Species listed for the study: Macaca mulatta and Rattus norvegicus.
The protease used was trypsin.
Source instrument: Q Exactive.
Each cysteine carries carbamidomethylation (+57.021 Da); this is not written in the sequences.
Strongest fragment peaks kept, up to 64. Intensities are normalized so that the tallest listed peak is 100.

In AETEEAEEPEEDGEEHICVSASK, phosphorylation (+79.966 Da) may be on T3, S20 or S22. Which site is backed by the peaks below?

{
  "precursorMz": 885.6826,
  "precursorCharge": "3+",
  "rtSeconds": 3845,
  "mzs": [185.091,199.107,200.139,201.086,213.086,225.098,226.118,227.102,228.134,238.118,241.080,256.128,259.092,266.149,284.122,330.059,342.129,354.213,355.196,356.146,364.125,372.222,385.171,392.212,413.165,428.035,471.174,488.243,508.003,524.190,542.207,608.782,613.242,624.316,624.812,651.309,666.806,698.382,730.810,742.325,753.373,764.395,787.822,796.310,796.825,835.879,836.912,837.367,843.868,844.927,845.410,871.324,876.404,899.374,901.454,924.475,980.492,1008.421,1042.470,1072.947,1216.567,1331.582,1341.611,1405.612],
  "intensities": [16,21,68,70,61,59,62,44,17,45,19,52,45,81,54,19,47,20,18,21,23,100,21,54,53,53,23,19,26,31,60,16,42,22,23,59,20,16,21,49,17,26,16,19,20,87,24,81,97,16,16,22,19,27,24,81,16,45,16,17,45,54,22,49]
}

Assigned site T3: AET(ph)EEAEEPEEDGEEHICVSASK. There is a fit between y6 at 651.309, y15^2+ at 843.868 and y12 at 1331.582 and T3, and none between y6 at 651.309, y15^2+ at 843.868 and y12 at 1331.582 and S20. Evidence: y6 at 651.309, y15^2+ at 843.868 and y12 at 1331.582. Fits T3. Does not fit S22.

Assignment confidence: 99%
Ion assignments: 392.212 -> y4 | 651.309 -> y6 | 764.395 -> y7 | 901.454 -> y8 | 1216.567 -> y11 | 608.782 -> y11^2+ | 1331.582 -> y12 | 730.810 -> y13^2+ | 843.868 -> y15^2+ | 1008.421 -> y18^2+ | 1072.947 -> y19^2+ | 201.086 -> b2 | 899.374 -> y16-H2O^2+ | 284.122 -> b3-H3PO4 | 413.165 -> b4-H3PO4 | 542.207 -> b5-H3PO4 | 613.242 -> b6-H3PO4 | 871.324 -> b8-H3PO4 | 356.146 -> internal EEP | 471.174 -> internal PEED